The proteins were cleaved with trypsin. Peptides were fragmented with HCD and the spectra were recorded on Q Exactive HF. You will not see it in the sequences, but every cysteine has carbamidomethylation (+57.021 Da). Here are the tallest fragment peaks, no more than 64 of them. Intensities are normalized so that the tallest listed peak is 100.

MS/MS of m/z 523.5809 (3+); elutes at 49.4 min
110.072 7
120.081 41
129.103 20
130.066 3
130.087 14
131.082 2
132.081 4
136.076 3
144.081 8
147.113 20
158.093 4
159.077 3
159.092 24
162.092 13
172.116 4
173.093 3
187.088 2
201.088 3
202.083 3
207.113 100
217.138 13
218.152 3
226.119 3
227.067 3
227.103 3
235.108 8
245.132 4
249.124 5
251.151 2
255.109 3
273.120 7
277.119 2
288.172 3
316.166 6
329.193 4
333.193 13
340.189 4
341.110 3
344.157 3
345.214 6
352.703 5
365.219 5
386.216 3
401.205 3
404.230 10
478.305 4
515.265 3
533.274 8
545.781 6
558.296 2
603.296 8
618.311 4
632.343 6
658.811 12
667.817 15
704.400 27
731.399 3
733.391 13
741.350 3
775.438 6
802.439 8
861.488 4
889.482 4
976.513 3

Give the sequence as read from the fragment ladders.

The neutral mass calculated from the precursor m/z 523.5809 and charge 3+ is 1567.721 Da.

y ladder, read from the C-terminal end, beginning with water plus a proton (19.018):
y1 147.113: +128.095 = K
y2 333.193: +186.080 = W
y3 404.230: +71.037 = A
y4 533.274: +129.044 = E
y5 632.343: +99.069 = V
y6 733.391: +101.048 = T
y7 861.488: +128.097 = K
y8 976.513: +115.025 = D
From the last y ion to the intact peptide (MH+): 592.22 = a gap that this step does not resolve

That gives {592.22}DKTVEAWK; these steps do not settle the rest.

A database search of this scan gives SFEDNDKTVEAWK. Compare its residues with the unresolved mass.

Gap 592.22 -> SFEDN (592.213)
The whole peptide comes to 1567.715 Da, against 1567.721 measured.

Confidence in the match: 0.99
Marked peaks:
- 120.081: immonium F
- 129.103: y1-H2O
- 130.087: y1-NH3
- 147.113: y1
- 159.092: immonium W
- 173.093: internal EA-CO
- 201.088: internal EA
- 207.113: a2
- 235.108: b2
- 249.124: internal FE-CO
- 277.119: internal FE
- 316.166: y2-NH3
- 333.193: y2
- 401.205: internal TVEA
- 404.230: y3
- 515.265: y4-H2O
- 533.274: y4
- 545.781: y9^2
- 603.296: y10^2
- 632.343: y5
- 658.811: y11-H2O^2
- 667.817: y11^2
- 733.391: y6
- 741.350: y12^2
- 861.488: y7
- 976.513: y8